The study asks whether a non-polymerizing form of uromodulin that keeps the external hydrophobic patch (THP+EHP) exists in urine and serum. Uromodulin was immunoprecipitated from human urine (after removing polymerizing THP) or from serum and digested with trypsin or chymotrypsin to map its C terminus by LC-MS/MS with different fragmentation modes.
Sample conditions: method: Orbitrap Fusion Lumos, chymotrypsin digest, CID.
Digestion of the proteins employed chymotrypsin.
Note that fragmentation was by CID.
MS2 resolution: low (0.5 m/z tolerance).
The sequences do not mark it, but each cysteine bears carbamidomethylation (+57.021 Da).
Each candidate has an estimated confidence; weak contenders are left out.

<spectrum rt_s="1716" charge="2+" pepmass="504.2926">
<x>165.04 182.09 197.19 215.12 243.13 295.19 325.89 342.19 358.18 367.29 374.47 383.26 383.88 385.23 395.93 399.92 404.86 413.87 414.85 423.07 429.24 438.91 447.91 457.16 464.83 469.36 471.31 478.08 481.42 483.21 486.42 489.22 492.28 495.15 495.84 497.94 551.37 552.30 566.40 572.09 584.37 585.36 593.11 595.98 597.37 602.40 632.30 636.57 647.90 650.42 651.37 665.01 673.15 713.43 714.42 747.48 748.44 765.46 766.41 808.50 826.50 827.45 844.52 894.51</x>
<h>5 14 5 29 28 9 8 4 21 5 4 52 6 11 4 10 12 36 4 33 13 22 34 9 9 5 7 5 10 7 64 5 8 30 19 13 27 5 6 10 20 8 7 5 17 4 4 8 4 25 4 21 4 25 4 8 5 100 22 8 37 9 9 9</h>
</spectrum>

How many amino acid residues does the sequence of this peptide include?
It has 8 residues.

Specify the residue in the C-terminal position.
Y (tyrosine).

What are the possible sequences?
LEDVKKLY [99%]

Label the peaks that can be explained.
y1+ (182.09); y2+ (295.19); y3+ (423.07); y4+ (551.37); y5+ (650.42); y5++ (325.89); y6+ (765.46); y6++ (383.26); y7+ (894.51); y7++ (447.91); b2+ (243.13); b3+ (358.18); b4+ (457.16); b5+ (585.36); b6+ (713.43); b7+ (826.50); b7++ (413.87); y1-NH3+ (165.04); y6-H2O+ (747.48); y7-H2O++ (438.91); b7-H2O+ (808.50); a2+ (215.12); a4+ (429.24); parent-H2O++ (495.15); y4+ isotope (552.30); y5+ isotope (651.37); b6+ isotope (714.42); y6+ isotope (766.41); b7+ isotope (827.45)

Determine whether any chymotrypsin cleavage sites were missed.
Yes, 2; the enzyme did not cut after L1 and L7.

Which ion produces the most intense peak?
Peak at m/z 765.46, assigned y6+: the last 6 residues (DVKKLY), charge 1+.

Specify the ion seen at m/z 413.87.
m/z 413.87 is identified as b7++, representing the first 7 residues (LEDVKKL), charge 2+.